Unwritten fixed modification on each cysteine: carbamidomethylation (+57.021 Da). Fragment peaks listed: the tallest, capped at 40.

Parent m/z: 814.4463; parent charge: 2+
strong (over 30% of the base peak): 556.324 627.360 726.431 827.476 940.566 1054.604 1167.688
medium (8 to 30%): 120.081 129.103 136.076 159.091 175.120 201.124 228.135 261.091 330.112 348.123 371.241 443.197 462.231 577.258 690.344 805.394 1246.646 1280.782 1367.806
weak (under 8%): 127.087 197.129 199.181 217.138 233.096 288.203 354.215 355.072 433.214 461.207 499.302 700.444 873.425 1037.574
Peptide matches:
#1 MESLLNLTVAGGAPVR, probability 99%
Modifications: none
Formula: C70H122N20O22S
Intensity explained: 77%
Bond coverage: 12 of 15
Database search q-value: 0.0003
Source protein: 3',5'-cyclic adenosine monophosphate phosphodiesterase CpdA (cpdA, A0ABD0BME6)
Location: 1-16
Residues whose order the peaks leave open: M1-E2, G12-A13, P14-V15
Peaks accounted for: 827.476 = y9, 1054.604 = y11, 627.360 = y7, 1167.688 = y12, 940.566 = y10, 726.431 = y8, 556.324 = y6, 175.120 = y1, 348.123 = b3, 261.091 = b2, 330.112 = b3-H2O, 443.197 = b4-H2O, 228.135 = internal LN, 1280.782 = y13, 1367.806 = y14, 201.124 = internal SL, 371.241 = y3, 433.214 = a4, 1037.574 = y11-NH3, 233.096 = a2, 461.207 = b4, 197.129 = internal PV, 354.215 = y3-NH3, 499.302 = y5

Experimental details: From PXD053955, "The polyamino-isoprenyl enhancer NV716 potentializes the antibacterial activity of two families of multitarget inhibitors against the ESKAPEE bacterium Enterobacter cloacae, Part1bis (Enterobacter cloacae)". The biological material was derived from Enterobacter cloacae. Sample conditions: strain: ATCC 23355; material: cell lysate; extract: streptavidin enrichment of click-labelled proteins. Digestion was done with trypsin. Note that the instrument was Q Exactive Plus. Charge deconvolution was applied to those fragments whose charge was readable.